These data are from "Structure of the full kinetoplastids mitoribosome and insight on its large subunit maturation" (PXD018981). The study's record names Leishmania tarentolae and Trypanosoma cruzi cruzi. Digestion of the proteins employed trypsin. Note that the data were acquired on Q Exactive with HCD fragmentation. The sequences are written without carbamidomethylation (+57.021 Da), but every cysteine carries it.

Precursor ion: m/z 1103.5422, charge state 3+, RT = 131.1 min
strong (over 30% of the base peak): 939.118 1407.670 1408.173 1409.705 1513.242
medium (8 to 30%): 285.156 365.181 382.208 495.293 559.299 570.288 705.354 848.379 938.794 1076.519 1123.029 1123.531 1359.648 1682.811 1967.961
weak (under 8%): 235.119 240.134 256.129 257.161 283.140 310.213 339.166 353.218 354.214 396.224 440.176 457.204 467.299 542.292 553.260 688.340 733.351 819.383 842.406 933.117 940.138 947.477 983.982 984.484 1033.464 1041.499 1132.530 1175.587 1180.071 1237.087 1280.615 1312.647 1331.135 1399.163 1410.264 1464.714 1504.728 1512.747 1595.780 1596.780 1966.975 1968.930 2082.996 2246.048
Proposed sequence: ANVPIPGTSNIYDANVSWPHVEKMEPWTR
Confidence: confident, 99%
PTMs: none
Calculated monoisotopic mass: 3307.6084 Da
Error: -1.1 ppm
Explained intensity: 62%
Taxon: Leishmania tarentolae
Residues the ladder does not order: A1-V3, P6-I11, A14-V16, P26-R29
Marked peaks:
256.129,int PGT
257.161,a(3)
285.156,b(3)
310.213,int VPI
354.214,a(4)
365.181,b(4)-NH3
382.208,b(4)
457.204,int PGTSN
467.299,a(5)
495.293,b(5)
559.299,y(4)
570.288,int PGTSNI
688.340,y(5)
705.354,y(11)^2
819.383,y(6)
947.477,y(7)
983.982,y(16)^2
984.484,y(16)^2 isotope
1041.499,y(17)^2
1076.519,y(8)
1123.029,y(18)^2
1123.531,y(18)^2 isotope
1175.587,y(9)
1312.647,y(10)
1399.163,y(24)-NH3^2
1407.670,y(24)^2
1408.173,y(24)^2 isotope
1409.705,y(11)
1512.747,y(26)^2
1595.780,y(12)
1596.780,y(12) isotope
1682.811,y(13)
1966.975,y(16)